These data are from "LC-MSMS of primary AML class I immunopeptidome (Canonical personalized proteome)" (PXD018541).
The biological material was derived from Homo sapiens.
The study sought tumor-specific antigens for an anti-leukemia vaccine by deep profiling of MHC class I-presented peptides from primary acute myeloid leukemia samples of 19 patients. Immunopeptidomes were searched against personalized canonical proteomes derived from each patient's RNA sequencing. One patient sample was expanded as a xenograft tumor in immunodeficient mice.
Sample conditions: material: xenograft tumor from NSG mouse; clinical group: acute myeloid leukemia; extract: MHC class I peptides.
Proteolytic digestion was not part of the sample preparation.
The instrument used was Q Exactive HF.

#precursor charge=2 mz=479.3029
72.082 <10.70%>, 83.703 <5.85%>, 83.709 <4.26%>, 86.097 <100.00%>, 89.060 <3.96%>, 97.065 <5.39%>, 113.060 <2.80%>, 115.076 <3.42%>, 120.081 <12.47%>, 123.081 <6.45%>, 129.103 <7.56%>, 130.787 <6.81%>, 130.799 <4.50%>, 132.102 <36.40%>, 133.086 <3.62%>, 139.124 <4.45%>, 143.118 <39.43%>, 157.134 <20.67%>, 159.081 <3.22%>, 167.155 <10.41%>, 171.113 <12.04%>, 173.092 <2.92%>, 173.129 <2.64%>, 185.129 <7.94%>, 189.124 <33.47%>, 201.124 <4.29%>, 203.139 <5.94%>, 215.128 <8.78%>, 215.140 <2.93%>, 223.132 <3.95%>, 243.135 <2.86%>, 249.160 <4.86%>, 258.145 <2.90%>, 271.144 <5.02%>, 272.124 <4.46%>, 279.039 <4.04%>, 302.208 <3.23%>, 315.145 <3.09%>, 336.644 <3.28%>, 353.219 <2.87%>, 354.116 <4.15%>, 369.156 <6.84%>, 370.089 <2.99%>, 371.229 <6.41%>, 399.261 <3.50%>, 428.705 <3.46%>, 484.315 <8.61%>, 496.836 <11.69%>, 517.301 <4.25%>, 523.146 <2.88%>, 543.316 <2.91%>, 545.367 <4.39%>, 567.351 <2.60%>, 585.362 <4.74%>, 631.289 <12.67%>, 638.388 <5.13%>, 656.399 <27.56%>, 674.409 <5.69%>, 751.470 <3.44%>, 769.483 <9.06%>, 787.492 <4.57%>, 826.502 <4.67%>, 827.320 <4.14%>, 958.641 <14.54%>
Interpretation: KEILTALGL
Match probability: 99%
Chemical formula: C44H80N10O13 | Calculated monoisotopic mass: 956.5906 Da | Precursor error: +0.6 ppm | Intensity explained: 53% | Taxon: Homo sapiens | Neutral mass: 956.591 Da | Order taken from the database: K1-E2
Marked peaks: {"y(1)": 132.102, "y(2)": 189.124, "y(3)": 302.208, "b(2)": 258.145, "b(3)": 371.229, "b(4)": 484.315, "b(5)": 585.362, "b(6)": 656.399, "b(7)": 769.483, "b(8)": 826.502, "y(2)-H2O": 171.113, "b(3)-H2O": 353.219, "b(5)-H2O": 567.351, "b(6)-H2O": 638.388, "b(7)-H2O": 751.470, "int(AL-CO)": 157.134, "int(TA)": 173.092, "int(AL)": 185.129, "int(LT)": 215.140, "int(EI)": 243.135, "int(ILTA)": 399.261, "L/I immonium": 86.097}